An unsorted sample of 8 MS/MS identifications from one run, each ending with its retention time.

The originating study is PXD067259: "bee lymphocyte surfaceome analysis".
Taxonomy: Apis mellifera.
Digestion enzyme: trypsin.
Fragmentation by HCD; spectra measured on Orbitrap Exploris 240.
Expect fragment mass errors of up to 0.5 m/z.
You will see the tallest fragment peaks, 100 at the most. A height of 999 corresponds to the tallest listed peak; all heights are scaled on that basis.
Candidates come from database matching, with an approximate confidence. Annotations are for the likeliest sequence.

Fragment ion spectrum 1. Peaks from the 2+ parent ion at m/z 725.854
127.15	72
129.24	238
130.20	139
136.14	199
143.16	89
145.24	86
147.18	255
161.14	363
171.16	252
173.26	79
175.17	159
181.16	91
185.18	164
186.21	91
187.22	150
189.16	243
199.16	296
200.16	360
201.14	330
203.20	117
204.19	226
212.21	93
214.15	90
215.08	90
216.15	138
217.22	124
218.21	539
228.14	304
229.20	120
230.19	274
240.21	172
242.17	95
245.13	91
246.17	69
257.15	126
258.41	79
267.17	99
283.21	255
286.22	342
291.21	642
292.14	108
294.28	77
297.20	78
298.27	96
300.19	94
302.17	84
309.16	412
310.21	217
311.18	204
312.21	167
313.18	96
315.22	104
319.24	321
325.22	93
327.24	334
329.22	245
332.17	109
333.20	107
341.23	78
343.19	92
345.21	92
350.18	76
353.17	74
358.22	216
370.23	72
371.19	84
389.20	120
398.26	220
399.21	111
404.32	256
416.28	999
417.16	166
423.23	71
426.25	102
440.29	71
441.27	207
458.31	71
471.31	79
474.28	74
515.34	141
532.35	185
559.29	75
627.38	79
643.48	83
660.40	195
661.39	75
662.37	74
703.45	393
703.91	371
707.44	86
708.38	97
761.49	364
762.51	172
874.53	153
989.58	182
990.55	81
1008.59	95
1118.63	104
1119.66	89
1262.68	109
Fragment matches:
- y(1), 147.18
- y(2), 204.19
- y(3), 291.21
- y(4), 404.32
- y(5), 532.35
- y(6), 660.40
- y(7), 761.49
- y(8), 874.53
- y(9), 989.58
- y(10), 1118.63
- y(12), 1262.68
- b(2), 189.16
- b(3), 246.17
- b(4), 333.20
- y(1)-H2O, 129.24
- y(5)-NH3, 515.34
- b(2)-H2O, 171.16
- b(3)-H2O, 228.14
- b(4)-H2O, 315.22
- b(6)-H2O, 559.29
- a(2), 161.14
- a(3), 218.21
- y(6) 13C, 661.39
- y(7) 13C, 762.51
- y(9) 13C, 990.55
- y(10) 13C, 1119.66
Putative peptide: TSGSEDLTQQISGK 0.99
tR = 15.1 min

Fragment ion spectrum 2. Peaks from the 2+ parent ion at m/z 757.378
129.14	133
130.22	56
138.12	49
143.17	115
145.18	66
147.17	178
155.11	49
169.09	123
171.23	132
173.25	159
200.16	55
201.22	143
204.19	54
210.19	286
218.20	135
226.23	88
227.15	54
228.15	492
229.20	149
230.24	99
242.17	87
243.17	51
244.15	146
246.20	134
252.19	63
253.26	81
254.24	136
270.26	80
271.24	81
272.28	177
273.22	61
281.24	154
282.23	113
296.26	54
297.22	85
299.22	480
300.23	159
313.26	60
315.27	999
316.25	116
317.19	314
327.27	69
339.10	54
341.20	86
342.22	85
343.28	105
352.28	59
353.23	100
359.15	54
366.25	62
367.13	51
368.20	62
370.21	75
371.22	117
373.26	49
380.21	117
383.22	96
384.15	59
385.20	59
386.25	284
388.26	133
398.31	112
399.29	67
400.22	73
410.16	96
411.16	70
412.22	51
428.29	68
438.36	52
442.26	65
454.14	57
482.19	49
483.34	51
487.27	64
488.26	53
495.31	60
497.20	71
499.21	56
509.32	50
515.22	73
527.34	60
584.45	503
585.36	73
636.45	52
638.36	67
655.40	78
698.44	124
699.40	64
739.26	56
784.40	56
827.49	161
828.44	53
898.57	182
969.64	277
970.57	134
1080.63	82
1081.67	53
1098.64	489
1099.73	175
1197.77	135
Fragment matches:
- y(1), 147.17
- y(3), 315.27
- y(4), 386.25
- y(5), 487.27
- y(6), 584.45
- y(7), 698.44
- y(8), 827.49
- y(9), 898.57
- y(10), 969.64
- y(11), 1098.64
- y(12), 1197.77
- b(2), 145.18
- b(3), 246.20
- b(4), 317.19
- y(1)-H2O, 129.14
- y(2)-H2O, 200.16
- y(2)-NH3, 201.22
- y(3)-H2O, 297.22
- y(11)-H2O, 1080.63
- b(3)-H2O, 228.15
- b(4)-H2O, 299.22
- b(5)-H2O, 398.31
- b(6)-H2O, 527.34
- a(5), 388.26
- y(2) or a(3), 218.20
- y(6) 13C, 585.36
- y(7) 13C, 699.40
- y(8) 13C, 828.44
- y(10) 13C, 970.57
- y(11) 13C, 1099.73
Putative peptide: GSTAVEAAENPTAPAK 0.99
tR = 11.7 min

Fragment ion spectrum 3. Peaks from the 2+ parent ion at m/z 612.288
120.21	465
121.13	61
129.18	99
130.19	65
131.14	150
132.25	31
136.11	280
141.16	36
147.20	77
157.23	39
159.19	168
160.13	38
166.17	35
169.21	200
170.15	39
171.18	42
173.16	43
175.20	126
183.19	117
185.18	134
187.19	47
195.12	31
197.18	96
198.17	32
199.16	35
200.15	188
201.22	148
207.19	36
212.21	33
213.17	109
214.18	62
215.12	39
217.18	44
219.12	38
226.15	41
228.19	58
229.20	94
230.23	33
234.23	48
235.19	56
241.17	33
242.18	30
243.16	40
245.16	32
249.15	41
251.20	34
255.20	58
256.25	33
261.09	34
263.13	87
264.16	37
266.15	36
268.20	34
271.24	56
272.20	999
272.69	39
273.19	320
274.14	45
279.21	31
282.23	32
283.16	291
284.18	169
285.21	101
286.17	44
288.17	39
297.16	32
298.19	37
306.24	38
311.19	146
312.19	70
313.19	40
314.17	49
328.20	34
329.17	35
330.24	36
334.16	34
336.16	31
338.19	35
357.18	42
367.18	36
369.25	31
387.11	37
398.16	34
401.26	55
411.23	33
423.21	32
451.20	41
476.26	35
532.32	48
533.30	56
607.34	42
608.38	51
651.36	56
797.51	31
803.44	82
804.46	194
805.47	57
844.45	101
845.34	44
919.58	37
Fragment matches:
- y(1), 175.20
- y(2), 272.20
- y(3), 387.11
- y(5), 607.34
- y(7), 803.44
- b(2), 159.19
- b(3), 306.24
- y(3)-H2O, 369.25
- b(2)-H2O, 141.16
- b(3)-H2O, 288.17
- a(2), 131.14
- Imm-F, 120.21
- Imm-Y, 136.11
Putative peptide: SAFDPVYGDPR 0.99
tR = 20.7 min

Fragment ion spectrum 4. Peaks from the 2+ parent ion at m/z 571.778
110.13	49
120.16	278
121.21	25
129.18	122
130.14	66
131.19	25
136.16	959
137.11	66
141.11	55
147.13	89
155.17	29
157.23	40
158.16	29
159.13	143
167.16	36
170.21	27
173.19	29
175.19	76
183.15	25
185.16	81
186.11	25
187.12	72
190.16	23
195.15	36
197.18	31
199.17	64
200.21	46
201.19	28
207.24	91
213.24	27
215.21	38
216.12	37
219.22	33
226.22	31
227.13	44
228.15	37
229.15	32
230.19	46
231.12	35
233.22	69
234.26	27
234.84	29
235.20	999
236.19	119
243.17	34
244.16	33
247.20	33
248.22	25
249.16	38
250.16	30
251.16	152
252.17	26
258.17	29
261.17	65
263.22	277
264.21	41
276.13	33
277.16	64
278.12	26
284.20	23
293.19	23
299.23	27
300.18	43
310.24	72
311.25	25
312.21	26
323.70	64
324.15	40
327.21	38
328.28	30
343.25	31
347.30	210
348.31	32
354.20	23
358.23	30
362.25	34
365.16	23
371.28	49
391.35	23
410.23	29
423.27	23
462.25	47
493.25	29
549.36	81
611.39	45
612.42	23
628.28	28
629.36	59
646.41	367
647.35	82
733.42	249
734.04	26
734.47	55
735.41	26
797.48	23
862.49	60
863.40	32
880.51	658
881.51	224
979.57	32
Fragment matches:
- y(1), 175.19
- y(3), 347.30
- y(4), 462.25
- y(5), 549.36
- y(6), 646.41
- y(7), 733.42
- y(8), 880.51
- y(9), 979.57
- b(2), 263.22
- b(3), 410.23
- y(1)-H2O, 157.23
- y(6)-NH3, 629.36
- y(8)-H2O, 862.49
- a(2), 235.20
- Imm-F, 120.16
- y(6) 13C, 647.35
- y(8) 13C, 881.51
Putative peptide: YVFSPSDATR 0.99
tR = 18.1 min

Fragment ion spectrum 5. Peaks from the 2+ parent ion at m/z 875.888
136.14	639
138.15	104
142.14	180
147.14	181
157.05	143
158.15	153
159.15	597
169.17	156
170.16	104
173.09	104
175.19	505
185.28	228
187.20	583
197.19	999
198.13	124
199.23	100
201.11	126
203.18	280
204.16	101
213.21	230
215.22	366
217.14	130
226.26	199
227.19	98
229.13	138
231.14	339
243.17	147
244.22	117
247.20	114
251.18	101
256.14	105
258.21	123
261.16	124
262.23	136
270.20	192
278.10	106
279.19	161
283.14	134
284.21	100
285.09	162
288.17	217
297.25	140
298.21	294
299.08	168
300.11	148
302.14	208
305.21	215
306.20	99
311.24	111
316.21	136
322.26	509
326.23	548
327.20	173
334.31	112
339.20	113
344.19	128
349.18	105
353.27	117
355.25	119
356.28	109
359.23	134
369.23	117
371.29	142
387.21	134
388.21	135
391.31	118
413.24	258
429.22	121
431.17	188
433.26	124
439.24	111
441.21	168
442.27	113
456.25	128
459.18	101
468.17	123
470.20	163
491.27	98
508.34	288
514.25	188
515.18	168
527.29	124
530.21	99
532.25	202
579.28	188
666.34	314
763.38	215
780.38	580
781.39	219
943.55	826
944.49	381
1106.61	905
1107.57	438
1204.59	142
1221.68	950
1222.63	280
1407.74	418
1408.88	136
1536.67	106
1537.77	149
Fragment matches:
- y(1), 175.19
- y(2), 322.26
- y(4), 508.34
- y(5), 579.28
- y(6), 666.34
- y(7), 780.38
- y(8), 943.55
- y(9), 1106.61
- y(10), 1221.68
- y(11), 1407.74
- y(12), 1536.67
- b(2), 215.22
- b(3), 344.19
- b(4), 530.21
- y(1)-NH3, 158.15
- y(2)-NH3, 305.21
- y(3)-H2O, 433.26
- y(4)-NH3, 491.27
- y(7)-NH3, 763.38
- y(10)-NH3, 1204.59
- b(2)-H2O, 197.19
- b(3)-H2O, 326.23
- a(2), 187.20
- a(3), 316.21
- Imm-Y, 136.14
- Imm-W, 159.15
- y(7) 13C, 781.39
- y(8) 13C, 944.49
- y(9) 13C, 1107.57
- y(10) 13C, 1222.63
- y(11) 13C, 1408.88
Putative peptide: ITEWDYYNSAGEFR 0.99
tR = 34.0 min

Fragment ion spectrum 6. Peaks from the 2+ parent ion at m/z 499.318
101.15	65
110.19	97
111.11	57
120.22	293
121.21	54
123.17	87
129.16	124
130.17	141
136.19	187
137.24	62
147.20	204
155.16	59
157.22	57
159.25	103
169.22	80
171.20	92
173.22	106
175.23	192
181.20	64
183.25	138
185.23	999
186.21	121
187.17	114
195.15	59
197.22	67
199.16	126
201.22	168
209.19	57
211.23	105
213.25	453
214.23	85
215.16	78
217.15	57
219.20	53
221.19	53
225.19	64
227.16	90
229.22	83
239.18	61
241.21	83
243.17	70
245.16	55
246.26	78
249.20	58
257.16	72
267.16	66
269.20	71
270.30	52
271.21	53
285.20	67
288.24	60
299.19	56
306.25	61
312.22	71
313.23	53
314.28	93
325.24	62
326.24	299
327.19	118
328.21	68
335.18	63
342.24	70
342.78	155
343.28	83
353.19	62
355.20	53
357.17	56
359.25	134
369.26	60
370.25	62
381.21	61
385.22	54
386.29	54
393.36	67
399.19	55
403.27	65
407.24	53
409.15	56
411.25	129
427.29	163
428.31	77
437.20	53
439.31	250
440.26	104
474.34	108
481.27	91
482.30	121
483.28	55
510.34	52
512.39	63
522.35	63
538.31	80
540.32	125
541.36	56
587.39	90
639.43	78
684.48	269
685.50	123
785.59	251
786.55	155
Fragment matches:
- y(1), 147.20
- y(2), 246.26
- y(3), 359.25
- y(4), 474.34
- y(5), 587.39
- y(6), 684.48
- y(6)²⁺, 342.78
- y(7), 785.59
- b(2), 213.25
- b(3), 314.28
- b(4), 411.25
- b(6), 639.43
- y(1)-H2O, 129.16
- y(1)-NH3, 130.17
- y(2)-NH3, 229.22
- b(2)-H2O, 195.15
- a(2), 185.23
- y(6) 13C, 685.50
- y(7) 13C, 786.55
Putative peptide: LVTPLDLVK 0.99
tR = 41.3 min

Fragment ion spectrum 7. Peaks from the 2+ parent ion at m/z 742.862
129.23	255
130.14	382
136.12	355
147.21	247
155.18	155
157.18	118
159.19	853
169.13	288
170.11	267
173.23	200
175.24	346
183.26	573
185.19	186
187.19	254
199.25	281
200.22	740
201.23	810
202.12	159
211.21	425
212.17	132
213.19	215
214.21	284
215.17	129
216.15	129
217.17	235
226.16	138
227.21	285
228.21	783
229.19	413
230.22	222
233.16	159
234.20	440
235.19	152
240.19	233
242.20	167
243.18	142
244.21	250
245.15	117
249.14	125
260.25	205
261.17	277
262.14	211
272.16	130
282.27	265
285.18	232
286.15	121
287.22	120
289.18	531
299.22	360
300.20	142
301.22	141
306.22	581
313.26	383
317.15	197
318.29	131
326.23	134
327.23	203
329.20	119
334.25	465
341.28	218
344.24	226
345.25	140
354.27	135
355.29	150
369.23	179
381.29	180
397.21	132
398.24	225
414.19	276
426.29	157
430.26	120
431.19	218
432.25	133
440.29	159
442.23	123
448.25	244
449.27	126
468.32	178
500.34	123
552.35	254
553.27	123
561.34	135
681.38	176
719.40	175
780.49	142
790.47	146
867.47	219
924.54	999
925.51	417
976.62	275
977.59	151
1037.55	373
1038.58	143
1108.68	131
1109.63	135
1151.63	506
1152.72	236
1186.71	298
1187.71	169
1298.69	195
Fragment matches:
- y(1), 175.24
- y(4), 552.35
- y(5), 681.38
- y(6), 780.49
- y(7), 867.47
- y(8), 924.54
- y(9), 1037.55
- y(10), 1151.63
- y(11), 1298.69
- b(2), 334.25
- b(3), 448.25
- b(4), 561.34
- y(1)-H2O, 157.18
- b(3)-H2O, 430.26
- b(3)-NH3, 431.19
- a(2), 306.22
- y(4) 13C, 553.27
- y(8) 13C, 925.51
- y(9) 13C, 1038.58
- y(10) 13C, 1152.72
Putative peptide: WFNIGSVETFER 0.99
tR = 46.1 min

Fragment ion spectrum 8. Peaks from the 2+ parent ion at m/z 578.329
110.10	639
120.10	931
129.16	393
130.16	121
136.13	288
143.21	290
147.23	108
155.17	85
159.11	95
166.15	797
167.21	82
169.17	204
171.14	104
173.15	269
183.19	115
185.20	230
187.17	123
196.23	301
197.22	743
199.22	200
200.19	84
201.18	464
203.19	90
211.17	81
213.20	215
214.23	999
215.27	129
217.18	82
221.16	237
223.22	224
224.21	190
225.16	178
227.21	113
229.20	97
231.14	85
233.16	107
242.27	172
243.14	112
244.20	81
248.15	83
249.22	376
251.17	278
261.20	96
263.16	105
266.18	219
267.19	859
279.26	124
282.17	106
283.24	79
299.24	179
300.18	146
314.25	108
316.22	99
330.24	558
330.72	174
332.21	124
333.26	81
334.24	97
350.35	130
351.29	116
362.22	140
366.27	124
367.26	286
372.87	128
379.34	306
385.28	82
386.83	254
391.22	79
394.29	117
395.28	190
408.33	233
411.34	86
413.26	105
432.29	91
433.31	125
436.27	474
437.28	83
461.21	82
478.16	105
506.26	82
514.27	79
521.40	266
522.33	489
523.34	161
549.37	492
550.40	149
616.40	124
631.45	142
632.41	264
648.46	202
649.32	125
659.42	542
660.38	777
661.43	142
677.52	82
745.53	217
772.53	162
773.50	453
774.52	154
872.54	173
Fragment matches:
- y(1), 166.15
- y(2), 267.19
- y(3), 366.27
- y(5), 616.40
- y(9)²⁺, 514.27
- b(2), 242.27
- b(3), 299.24
- b(6), 677.52
- b(3)-NH3, 282.17
- b(4)-H2O, 394.29
- b(4)-NH3, 395.28
- b(5)-H2O, 522.33
- b(6)-H2O, 659.42
- b(7)-H2O, 772.53
- b(8)-NH3, 872.54
- a(2), 214.23
- Imm-H, 110.10
- Imm-F, 120.10
- b(5)-H2O 13C, 523.34
Putative peptide: QIGIQHIVTF 0.99
tR = 39.6 min